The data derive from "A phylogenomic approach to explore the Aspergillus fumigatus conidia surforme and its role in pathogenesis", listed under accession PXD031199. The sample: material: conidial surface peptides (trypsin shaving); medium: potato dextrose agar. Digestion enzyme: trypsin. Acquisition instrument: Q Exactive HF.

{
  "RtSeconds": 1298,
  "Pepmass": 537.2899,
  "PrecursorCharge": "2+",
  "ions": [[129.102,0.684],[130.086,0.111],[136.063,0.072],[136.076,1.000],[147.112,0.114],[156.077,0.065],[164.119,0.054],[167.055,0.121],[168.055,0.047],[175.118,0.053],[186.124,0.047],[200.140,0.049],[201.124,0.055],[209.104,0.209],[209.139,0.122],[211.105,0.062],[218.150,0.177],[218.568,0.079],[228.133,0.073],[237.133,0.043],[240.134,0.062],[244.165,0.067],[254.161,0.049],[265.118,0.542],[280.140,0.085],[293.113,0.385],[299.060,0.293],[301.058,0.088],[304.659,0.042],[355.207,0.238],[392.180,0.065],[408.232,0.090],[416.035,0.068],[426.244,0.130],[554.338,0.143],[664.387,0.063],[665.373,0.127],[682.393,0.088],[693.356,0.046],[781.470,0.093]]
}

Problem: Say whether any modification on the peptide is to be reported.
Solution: The answer is no.

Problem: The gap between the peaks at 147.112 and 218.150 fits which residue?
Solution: Gap of 71.038 observed, consistent with residue mass 71.037 for alanine (A).

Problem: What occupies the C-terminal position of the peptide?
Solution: Lysine, K.

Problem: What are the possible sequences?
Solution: YEVQKAHAK (confidence 0.99)

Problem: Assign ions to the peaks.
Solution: 147.112 y1 | 218.150 y2 | 355.207 y3 | 426.244 y4 | 554.338 y5 | 682.393 y6 | 781.470 y7 | 293.113 b2 | 392.180 b3 | 129.102 y1-H2O | 130.086 y1-NH3 | 200.140 y2-H2O | 201.124 y2-NH3 | 408.232 y4-H2O | 665.373 y6-NH3 | 265.118 a2 | 209.104 internal AH | 228.133 internal VQ | 280.140 internal AHA | 136.076 Y immonium

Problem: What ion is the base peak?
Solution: m/z 136.076 corresponds to Y immonium, i.e. the immonium ion of tyrosine.

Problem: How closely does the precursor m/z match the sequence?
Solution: Taking 537.2905 as the calculated m/z, the error equals -1.2 ppm.

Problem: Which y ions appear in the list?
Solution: y1, y2, y3, y4, y5, y6 and y7.

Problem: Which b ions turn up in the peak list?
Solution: b2 and b3.